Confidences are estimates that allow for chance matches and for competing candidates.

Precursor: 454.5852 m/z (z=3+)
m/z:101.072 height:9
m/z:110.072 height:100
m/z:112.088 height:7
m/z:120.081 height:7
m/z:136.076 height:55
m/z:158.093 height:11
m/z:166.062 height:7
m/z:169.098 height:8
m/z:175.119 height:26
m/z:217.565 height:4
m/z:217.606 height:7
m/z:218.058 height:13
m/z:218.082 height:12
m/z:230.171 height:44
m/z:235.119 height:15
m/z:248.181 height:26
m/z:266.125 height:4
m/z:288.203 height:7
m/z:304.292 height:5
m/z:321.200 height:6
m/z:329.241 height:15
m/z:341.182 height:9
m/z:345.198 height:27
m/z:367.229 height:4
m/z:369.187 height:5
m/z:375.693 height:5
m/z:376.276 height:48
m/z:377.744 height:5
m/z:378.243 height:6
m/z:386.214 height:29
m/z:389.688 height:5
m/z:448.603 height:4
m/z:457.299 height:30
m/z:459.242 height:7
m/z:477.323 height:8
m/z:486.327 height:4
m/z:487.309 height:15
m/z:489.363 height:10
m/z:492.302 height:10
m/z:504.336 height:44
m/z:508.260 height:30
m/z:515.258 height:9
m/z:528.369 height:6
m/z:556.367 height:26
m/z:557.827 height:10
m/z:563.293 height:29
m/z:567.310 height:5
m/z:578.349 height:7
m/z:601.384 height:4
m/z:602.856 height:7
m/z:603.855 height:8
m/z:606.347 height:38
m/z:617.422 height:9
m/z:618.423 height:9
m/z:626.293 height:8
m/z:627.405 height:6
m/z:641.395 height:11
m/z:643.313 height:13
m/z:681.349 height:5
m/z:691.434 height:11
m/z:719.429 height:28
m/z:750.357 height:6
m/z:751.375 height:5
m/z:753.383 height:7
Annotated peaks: immonium Y = 136.08, whole tag = 230.17, b2 = 457.30, y3 = 386.21, b4 = 719.43, b3 = 556.37, y1 = 175.12, b1 = 329.24, y5 = 643.31, a4 = 691.43, y1-NH3 = 158.09, immonium Q = 101.07, y4 = 515.26, y5-NH3 = 626.29, immonium R-NH3 = 112.09, a3 = 528.37, y3-NH3 = 369.19
Suggested sequence: [+229.1629]-VQVYQEPNR
Match confidence: 99%
Alternative assignments: n/a
Molecular formula: C57[13C]4H97N16[15N]O18
Precursor error: +2.6 ppm
Cleavages seen: 7 of 8
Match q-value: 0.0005
Protein's organism: Rattus norvegicus
Order not fixed by the main ion series: P7-N8

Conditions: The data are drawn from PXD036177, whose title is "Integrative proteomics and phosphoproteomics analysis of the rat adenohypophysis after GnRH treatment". Taxon: Rattus norvegicus. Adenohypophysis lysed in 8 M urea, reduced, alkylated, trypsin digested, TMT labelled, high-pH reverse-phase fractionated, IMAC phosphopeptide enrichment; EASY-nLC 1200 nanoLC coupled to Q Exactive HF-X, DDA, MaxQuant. Sample conditions: material: adenohypophysis; multiplexed conditions: negative control and GnRH (gonadorelin) treated. Enzymatic digestion was performed using trypsin. Fragmentation type: HCD.